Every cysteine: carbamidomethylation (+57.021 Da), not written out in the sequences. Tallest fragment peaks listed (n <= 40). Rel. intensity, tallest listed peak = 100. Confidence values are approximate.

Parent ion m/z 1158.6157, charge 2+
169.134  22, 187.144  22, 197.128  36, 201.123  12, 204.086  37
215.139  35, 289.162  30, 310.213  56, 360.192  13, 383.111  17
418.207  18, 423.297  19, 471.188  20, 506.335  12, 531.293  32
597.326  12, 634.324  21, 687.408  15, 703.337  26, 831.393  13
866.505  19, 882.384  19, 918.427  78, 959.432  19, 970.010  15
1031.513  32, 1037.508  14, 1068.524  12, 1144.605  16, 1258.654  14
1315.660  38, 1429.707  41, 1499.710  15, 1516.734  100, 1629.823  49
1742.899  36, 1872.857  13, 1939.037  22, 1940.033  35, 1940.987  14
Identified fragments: 289.162 y3; 418.207 y4; 531.293 y5; 703.337 y7; 831.393 y8; 918.427 y9; 1031.513 y10; 1144.605 y11; 1258.654 y12; 1315.660 y13; 1429.707 y14; 1516.734 y15; 1629.823 y16; 1742.899 y17; 1939.037 y19; 970.010 y19(2+); 215.139 b2; 687.408 b6; 1499.710 y15-NH3; 197.128 b2-H2O; 360.192 b3-H2O; 187.144 a2; 201.123 int(LS); 310.213 int(PVL); 423.297 int(PVLL); 1940.033 y19 13C
Top candidate: TLYPVLLSNGNLISQGDIEGGR (0.99)
Molecular formula: C101H166N28O34
Calculated mass: 2315.2121 Da
Precursor mass error: +2.0 ppm
Neutral mass: 2315.217 Da
Order not shown by the fragments: T1-L2, P4-V5, G16-D17, G20-R22

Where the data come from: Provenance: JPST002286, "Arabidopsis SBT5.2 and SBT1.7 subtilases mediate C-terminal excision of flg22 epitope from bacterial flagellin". The proteins had been digested by trypsin. Instrument: Q Exactive, HCD.